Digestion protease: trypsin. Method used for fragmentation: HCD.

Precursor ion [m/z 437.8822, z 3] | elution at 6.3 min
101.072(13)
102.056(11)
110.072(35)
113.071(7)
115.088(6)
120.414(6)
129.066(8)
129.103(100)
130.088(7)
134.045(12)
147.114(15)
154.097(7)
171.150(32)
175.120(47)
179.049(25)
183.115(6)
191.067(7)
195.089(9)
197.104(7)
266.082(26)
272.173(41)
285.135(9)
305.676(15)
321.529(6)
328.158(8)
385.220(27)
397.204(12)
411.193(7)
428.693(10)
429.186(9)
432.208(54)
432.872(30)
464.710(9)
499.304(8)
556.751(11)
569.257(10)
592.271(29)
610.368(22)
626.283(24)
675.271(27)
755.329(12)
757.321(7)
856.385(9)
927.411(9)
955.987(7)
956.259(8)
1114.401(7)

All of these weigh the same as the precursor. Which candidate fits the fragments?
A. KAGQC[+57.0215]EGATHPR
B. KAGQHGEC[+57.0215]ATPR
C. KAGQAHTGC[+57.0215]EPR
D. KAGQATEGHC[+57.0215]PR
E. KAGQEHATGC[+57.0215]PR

Selected: D, KAGQATEGHC[+57.0215]PR. Matched ions (b and y): 7 for A, 7 for B, 9 for C, 13 for D and 8 for E.

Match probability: 99%
What each peak is:
y3	432.208
y1	175.120
y2	272.173
immonium H	110.072
y11^2+	592.271
b4	385.220
y5	626.283
immonium Q	101.072
y6	755.329
y10^2+	556.751
immonium E	102.056
y4	569.257
y7^2+	428.693
int GH	195.089
y7	856.385
y8	927.411
y4^2+	285.135
int AG	129.066
b2-NH3	183.115